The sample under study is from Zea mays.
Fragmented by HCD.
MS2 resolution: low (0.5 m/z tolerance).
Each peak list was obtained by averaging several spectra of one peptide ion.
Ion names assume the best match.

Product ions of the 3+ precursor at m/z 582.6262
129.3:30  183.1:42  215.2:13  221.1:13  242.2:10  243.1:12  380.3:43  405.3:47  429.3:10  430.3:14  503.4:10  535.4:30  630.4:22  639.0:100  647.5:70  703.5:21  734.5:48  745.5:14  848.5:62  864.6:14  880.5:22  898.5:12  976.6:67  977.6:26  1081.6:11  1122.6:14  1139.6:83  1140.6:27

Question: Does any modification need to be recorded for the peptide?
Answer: None.

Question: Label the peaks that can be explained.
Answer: y(3) 405.3; y(5) 647.5; y(6) 734.5; y(7) 848.5; y(8) 976.6; y(9) 1139.6; y(10)^2 639.0; y(11)^2 703.5; b(7) 898.5; y(9)-NH3 1122.6; b(7)-H2O 880.5; b(9)-H2O 1081.6; y(8) iso1 977.6; y(9) iso1 1140.6

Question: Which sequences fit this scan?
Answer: NLLEHYQNSIEMVR, probability 99%

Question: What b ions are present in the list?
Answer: b7.

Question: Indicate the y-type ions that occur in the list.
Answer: y3, y5, y6, y7, y8, y9, y10 and y11.

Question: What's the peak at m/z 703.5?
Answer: The identity of the m/z 703.5 peak is y(11)^2: the last 11 residues (EHYQNSIEMVR), charge 2+.